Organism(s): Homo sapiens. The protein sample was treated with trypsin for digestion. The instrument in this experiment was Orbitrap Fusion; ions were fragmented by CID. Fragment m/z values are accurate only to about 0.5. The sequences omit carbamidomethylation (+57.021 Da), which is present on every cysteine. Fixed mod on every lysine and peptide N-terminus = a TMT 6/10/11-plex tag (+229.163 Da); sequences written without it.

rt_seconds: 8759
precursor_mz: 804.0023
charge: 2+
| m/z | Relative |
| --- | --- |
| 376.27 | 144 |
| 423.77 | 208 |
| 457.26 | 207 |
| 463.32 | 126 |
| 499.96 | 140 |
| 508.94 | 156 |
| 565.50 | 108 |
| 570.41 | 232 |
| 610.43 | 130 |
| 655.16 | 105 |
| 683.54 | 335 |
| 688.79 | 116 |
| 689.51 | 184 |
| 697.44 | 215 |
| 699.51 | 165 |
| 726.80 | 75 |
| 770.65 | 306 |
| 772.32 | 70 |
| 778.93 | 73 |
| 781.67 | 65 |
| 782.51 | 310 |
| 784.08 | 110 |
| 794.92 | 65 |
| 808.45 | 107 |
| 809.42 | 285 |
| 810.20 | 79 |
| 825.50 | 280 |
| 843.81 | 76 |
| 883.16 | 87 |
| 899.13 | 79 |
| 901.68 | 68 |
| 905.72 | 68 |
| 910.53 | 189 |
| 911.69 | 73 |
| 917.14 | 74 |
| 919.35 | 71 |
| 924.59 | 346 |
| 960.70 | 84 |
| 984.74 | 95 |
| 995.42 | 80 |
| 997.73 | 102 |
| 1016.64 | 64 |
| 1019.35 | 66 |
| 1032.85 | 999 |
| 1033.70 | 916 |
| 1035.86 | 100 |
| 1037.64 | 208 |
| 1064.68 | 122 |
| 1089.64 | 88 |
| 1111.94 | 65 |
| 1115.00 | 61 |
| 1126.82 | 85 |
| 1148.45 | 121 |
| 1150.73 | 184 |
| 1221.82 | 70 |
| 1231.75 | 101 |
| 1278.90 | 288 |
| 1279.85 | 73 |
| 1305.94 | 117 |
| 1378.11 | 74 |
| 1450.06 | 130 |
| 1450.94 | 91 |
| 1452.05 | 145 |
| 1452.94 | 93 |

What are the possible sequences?
VGALLVQSFSK [confident]

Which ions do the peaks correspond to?
y1: 376.27
y2: 463.32
y3: 610.43
y4: 697.44
y5: 825.50
y6: 924.59
y7: 1037.64
y8: 1150.73
y9: 1221.82
y10: 1278.90
b3: 457.26
b4: 570.41
b5: 683.54
b6: 782.51
b7: 910.53
b8: 997.73
b10: 1231.75
y5-17: 808.45
precursor-18^2: 794.92
b7 13C: 911.69
y10 13C: 1279.85